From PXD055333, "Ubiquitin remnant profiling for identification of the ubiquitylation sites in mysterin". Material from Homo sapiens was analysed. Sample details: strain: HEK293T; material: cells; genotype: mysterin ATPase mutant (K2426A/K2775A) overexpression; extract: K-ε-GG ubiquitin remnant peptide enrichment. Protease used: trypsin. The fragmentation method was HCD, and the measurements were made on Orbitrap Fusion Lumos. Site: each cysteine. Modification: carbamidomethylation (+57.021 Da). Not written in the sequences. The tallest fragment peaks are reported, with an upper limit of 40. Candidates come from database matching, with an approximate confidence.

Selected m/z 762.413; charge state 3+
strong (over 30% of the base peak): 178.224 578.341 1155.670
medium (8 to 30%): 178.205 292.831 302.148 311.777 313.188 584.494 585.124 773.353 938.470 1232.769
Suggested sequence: LAQMEEAPLFPGESIK[GG]AIVK, probability 0.50 or LAQMEEAPLFPGESIKAIVK[GG], probability 0.10 or something unlisted, probability 0.40
These differ only in where the modification sits.
Neutral mass: 2284.217 Da
Labelled peaks (best match):
mz,ion
302.148,FPG internal
313.188,b_3
578.341,y_10 2+
773.353,b_7
1155.670,y_10